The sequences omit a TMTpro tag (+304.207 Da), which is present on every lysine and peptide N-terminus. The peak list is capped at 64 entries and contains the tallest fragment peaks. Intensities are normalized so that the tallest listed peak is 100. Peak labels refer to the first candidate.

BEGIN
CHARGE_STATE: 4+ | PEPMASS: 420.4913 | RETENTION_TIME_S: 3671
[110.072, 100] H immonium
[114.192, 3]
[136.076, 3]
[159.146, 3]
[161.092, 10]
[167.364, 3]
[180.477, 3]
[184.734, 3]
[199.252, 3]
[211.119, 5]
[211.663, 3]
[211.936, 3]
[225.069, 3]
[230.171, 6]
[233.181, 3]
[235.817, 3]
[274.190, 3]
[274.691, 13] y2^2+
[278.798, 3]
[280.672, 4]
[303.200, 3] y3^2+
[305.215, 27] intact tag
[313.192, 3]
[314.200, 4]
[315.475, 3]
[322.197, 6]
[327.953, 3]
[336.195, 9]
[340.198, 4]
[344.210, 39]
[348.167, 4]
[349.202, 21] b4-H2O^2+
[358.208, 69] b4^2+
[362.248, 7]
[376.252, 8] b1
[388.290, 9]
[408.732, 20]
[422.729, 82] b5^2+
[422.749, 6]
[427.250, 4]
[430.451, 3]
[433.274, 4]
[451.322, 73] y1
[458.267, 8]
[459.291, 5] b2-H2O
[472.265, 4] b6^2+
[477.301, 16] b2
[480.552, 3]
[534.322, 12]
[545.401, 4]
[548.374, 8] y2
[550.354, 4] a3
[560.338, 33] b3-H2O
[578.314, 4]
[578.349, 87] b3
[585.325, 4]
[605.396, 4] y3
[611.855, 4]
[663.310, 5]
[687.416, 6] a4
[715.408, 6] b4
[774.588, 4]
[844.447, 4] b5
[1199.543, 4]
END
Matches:
#1 ATTHEVMGPK	very high
Modified residues: only the fixed ones | Calculated monoisotopic mass: 1677.9369 Da | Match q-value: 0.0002 | From protein: Clathrin coat assembly protein AP180 (Snap91, Q61548) | Protein positions: 29-38 | Precursor neutral mass: 1677.936 Da

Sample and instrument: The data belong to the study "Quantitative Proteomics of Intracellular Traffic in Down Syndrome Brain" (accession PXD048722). Origin (species): Mus musculus. Cortex synaptic (Triton-insoluble) fraction; urea/thiourea extraction, barocycler trypsin digestion, TMTpro 16plex labelling, high-pH reversed-phase fractionation with concatenation; nanoLC C18 on Orbitrap Eclipse with FAIMS (CV -45/-60/-75), HCD MS2. Conditions of this sample: strain: Ts65Dn x B6C3F1 offspring; material: cerebral cortex synaptic fraction; extract: Triton-insoluble synaptic fraction. Digestion: trypsin.